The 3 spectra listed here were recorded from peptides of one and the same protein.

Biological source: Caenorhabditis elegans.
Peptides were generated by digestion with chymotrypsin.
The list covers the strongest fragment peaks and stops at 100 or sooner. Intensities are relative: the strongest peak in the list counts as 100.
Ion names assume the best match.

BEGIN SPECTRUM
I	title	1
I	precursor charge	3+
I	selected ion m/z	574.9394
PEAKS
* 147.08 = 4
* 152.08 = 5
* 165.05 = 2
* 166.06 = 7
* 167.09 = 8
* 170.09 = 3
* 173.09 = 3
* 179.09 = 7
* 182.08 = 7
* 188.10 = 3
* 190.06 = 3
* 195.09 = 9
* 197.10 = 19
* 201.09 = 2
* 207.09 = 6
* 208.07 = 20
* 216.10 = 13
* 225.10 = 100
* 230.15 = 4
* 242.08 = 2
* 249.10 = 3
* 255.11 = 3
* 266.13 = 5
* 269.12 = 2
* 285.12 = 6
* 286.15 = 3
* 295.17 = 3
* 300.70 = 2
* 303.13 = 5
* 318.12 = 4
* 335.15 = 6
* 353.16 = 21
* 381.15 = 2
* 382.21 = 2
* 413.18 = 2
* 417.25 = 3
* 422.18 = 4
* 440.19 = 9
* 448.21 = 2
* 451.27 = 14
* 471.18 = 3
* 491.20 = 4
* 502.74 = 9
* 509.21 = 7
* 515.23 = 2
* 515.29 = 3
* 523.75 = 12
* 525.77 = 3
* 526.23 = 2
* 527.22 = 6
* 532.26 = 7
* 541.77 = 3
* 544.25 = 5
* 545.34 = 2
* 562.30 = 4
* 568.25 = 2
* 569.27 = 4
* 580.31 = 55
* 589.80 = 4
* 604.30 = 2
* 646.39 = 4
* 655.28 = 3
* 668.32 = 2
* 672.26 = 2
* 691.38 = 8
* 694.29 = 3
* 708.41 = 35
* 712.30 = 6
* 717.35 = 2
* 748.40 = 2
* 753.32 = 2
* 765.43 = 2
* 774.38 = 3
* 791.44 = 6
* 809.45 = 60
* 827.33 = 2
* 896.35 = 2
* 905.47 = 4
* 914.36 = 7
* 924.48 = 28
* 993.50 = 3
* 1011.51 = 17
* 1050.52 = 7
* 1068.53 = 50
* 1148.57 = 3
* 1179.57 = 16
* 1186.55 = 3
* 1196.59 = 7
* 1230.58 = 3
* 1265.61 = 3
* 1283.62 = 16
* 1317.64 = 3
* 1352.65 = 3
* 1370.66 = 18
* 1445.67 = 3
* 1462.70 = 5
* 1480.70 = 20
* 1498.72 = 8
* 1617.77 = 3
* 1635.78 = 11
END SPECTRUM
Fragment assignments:
y1: 182.08
int QS-CO: 188.10
a2: 197.10
b2-H2O: 207.09
int QS: 216.10
b2: 225.10
int TK: 230.15
b5-H2O(2+): 255.11
int HQ: 266.13
int QSS-H2O: 285.12
int ER: 286.15
y2: 295.17
int QSS: 303.13
b3-H2O: 335.15
b3: 353.16
b4-H2O: 422.18
b4: 440.19
y3: 451.27
b5-H2O: 509.21
int TKER: 515.29
y9-H2O(2+): 525.77
b5: 527.22
y4-H2O: 562.30
p-NH3(3+): 569.27
y4: 580.31
y10-H2O(2+): 589.80
b6: 655.28
y5-NH3: 691.38
b7-H2O: 694.29
y5: 708.41
b7: 712.30
y6-H2O: 791.44
y6: 809.45
b9-H2O: 896.35
b9: 914.36
y7: 924.48
y8-H2O: 993.50
y8: 1011.51
y9-H2O: 1050.52
y9: 1068.53
y10-NH3: 1179.57
y10: 1196.59
y11-H2O: 1265.61
y11: 1283.62
y12-H2O: 1352.65
y12: 1370.66
y13-H2O: 1480.70
y13: 1498.72
y14-H2O: 1617.77
y14: 1635.78
Candidate sequences:
  SHQSSQGSDTKERLY | almost certain, 99%

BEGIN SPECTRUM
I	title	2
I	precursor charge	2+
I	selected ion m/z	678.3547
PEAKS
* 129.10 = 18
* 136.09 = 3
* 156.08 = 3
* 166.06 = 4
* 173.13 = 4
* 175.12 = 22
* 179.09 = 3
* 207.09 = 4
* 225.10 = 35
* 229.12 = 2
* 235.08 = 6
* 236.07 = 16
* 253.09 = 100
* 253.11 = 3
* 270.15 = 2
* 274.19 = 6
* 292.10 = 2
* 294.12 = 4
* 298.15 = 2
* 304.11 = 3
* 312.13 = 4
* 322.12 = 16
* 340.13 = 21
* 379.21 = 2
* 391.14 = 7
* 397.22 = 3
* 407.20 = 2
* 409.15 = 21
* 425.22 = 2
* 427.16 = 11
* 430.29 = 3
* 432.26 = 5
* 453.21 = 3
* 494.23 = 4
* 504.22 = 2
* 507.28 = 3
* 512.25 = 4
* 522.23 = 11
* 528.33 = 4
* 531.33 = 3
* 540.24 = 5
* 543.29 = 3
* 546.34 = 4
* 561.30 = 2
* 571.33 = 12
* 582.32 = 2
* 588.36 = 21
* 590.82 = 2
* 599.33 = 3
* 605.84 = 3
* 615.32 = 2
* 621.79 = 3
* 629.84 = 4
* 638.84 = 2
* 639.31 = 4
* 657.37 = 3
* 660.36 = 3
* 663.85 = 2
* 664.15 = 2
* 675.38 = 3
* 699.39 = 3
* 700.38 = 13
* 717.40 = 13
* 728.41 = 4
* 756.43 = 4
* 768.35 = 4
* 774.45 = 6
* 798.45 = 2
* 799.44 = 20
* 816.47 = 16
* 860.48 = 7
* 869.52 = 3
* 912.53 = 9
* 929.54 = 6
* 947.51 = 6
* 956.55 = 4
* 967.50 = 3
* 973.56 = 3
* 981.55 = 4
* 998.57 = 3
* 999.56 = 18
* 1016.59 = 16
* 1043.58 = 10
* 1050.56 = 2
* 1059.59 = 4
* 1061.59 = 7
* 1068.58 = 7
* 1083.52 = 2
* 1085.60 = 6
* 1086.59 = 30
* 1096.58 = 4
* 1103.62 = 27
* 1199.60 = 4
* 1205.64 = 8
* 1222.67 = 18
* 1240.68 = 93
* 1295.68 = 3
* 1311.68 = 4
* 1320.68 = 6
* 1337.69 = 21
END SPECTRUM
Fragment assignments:
y1: 175.12
a2: 225.10
int VE: 229.12
b2-H2O: 235.08
b2: 253.09
y2: 274.19
a3: 312.13
b3-H2O: 322.12
b3: 340.13
b4-H2O: 409.15
int HSSI: 425.22
b4: 427.16
y3: 430.29
a5: 512.25
b5-H2O: 522.23
b5: 540.24
y5-NH3: 571.33
y5: 588.36
b6: 639.31
y6-H2O: 699.39
y6-NH3: 700.38
y6: 717.40
b7: 768.35
y7-H2O: 798.45
y7-NH3: 799.44
y7: 816.47
y8-NH3: 912.53
y9-H2O: 998.57
y9-NH3: 999.56
y9: 1016.59
y10-H2O: 1085.60
y10-NH3: 1086.59
y10: 1103.62
y11-H2O: 1222.67
y11: 1240.68
Candidate sequences:
  DHSSIVEGTRVR | almost certain, 99%

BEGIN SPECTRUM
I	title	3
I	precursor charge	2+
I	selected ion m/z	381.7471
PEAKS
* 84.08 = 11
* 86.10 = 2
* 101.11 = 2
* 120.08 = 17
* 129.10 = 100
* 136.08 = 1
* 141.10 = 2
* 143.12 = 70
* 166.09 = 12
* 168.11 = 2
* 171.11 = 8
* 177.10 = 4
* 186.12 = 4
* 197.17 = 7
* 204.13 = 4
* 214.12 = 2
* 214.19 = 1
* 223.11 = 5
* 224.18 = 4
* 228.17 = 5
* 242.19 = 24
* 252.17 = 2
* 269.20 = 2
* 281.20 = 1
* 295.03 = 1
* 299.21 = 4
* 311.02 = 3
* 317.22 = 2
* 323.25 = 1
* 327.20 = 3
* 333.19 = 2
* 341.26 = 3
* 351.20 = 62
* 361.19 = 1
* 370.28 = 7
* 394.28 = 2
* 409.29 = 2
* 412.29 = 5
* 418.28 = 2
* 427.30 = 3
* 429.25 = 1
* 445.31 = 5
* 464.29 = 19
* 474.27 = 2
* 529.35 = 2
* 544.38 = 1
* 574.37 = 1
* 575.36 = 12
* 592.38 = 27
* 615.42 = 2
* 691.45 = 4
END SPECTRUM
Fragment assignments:
imm(K-NH3): 84.08
imm(L/I): 86.10
imm(K): 101.11
imm(F): 120.08
a2: 143.12
y1: 166.09
b2: 171.11
int GK: 186.12
int KL-CO: 214.19
y2: 223.11
int KL: 242.19
b3-H2O: 281.20
b3: 299.21
y3-H2O: 333.19
y3: 351.20
int KLK: 370.28
b4-H2O: 394.28
b4: 412.29
int GKLK: 427.30
y4: 464.29
y5-NH3: 575.36
y5: 592.38
Candidate sequences:
  IGKLKGF | almost certain, 98%

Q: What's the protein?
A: Replication protein A C-terminal domain-containing protein (rpa-2, Q95Y97).

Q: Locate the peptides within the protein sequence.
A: DHSSIVEGTRVR (112-123), IGKLKGF (125-131), SHQSSQGSDTKERLY (196-210).

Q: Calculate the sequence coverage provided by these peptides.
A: Sequence coverage is 12% (34 of 288 residues).